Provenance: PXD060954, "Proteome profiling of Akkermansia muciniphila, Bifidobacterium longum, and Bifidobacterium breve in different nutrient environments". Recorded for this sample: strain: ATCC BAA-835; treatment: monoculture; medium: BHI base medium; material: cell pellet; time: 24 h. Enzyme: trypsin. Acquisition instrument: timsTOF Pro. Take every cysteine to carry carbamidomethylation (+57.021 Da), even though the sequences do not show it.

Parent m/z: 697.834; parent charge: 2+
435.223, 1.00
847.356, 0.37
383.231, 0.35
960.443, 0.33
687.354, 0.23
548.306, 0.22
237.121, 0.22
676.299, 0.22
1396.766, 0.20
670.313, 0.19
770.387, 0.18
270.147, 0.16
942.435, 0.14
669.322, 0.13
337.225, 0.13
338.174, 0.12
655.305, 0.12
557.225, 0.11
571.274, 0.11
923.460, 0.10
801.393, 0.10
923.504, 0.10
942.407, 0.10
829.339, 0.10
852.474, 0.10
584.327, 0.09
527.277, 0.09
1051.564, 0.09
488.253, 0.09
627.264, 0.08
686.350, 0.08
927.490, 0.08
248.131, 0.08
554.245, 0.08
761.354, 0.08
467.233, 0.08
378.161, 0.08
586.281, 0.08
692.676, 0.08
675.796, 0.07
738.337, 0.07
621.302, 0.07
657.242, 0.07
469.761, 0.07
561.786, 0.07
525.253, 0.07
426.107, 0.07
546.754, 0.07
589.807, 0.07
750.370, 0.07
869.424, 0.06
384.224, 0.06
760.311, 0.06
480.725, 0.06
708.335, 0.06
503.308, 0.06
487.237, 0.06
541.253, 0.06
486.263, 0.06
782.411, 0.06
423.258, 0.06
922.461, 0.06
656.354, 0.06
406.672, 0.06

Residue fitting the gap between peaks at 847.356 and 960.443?
The distance between the peaks is 113.087, which fits the residue mass of leucine or isoleucine (L/I), 113.084.

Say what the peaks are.
237.121 (y2 +AF), 338.174 (y3 +T), 435.223 (y4 +P), 548.306 (y5 +I), 708.335 (y6 +C), 922.461 (y8 +TL), 847.356 (b8), 960.443 (b9 +I), 557.225 (b6-NH3), 669.322 (b7-H2O), 670.313 (b7-NH3), 829.339 (b8-H2O), 942.435 (b9-H2O), 488.253 (TLCI internal)

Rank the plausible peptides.
TENGATLCIPTAF (prob. 99%)

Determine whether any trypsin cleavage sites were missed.
It has none.

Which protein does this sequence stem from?
Glutamine synthetase catalytic region (Amuc_1258, B2URJ8), residues 150 to 162.